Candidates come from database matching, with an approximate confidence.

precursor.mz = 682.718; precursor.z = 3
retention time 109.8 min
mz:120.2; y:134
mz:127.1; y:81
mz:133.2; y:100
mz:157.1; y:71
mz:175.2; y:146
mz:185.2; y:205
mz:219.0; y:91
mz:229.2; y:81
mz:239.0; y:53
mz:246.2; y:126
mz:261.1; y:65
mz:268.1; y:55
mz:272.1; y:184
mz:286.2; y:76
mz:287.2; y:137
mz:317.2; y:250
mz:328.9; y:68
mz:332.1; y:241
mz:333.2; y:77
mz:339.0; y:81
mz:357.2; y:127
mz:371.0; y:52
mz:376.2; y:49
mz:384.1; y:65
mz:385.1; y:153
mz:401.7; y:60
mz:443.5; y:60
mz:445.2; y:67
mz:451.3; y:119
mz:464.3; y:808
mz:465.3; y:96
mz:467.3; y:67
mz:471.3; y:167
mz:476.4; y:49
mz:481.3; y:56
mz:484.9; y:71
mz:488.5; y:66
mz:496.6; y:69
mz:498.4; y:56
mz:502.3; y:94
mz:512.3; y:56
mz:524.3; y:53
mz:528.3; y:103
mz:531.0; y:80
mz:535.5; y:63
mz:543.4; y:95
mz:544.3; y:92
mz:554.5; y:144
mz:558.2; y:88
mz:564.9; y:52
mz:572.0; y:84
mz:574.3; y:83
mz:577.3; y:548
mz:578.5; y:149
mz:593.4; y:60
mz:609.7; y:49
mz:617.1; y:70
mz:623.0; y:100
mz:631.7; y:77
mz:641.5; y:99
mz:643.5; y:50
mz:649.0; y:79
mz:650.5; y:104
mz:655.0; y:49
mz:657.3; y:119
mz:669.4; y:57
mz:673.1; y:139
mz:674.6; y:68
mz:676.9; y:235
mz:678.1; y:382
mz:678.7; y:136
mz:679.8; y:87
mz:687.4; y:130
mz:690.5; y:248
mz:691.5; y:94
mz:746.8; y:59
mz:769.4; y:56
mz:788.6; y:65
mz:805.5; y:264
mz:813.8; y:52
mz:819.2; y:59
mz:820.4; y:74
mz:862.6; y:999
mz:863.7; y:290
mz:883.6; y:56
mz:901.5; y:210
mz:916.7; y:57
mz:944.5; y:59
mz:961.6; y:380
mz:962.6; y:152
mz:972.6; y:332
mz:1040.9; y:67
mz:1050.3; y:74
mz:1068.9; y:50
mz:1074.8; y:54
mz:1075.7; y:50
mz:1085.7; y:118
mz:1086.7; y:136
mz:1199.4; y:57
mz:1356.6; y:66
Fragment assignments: {"175.2": "y1", "246.2": "y2", "317.2": "y3", "464.3": "y4", "577.3": "y5", "690.5": "y6", "805.5": "y7", "862.6": "y8", "961.6": "y9", "481.3": "y9^2", "1074.8": "y10", "185.2": "b2", "332.1": "b3", "445.2": "b4", "502.3": "b5", "687.4": "b7", "901.5": "b9", "451.3": "b9^2", "972.6": "b10", "1085.7": "b11", "543.4": "b11^2", "1356.6": "b14", "229.2": "y2-NH3", "883.6": "b9-H2O", "676.9": "precursor-H2O^3", "120.2": "imm. F", "465.3": "y4 13C", "691.5": "y6 13C", "863.7": "y8 13C", "962.6": "y9 13C"}
Sequence: IAFLGGQVDAIVGDLIFAAR
Estimated confidence: secure, 99%
Close rivals: nothing close
Formula: C95H152N24O26; Monoisotopic mass: 2045.1310 Da; Matched intensity: 53%; Bonds covered: 16 of 19; Order not fixed by the main ion series: I1-A2, G6-Q7, V8-D9

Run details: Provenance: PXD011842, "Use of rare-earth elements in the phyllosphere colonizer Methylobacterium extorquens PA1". Species of origin: Methylorubrum extorquens PA1. Conditions of this sample: strain: PA1; material: bacterial cells; setting: in planta (Arabidopsis thaliana phyllosphere). Peptides were produced with trypsin as the protease. The peptide ions were fragmented by HCD; the mass spectrometer was Orbitrap Fusion. MS2 resolution: low (0.5 m/z tolerance).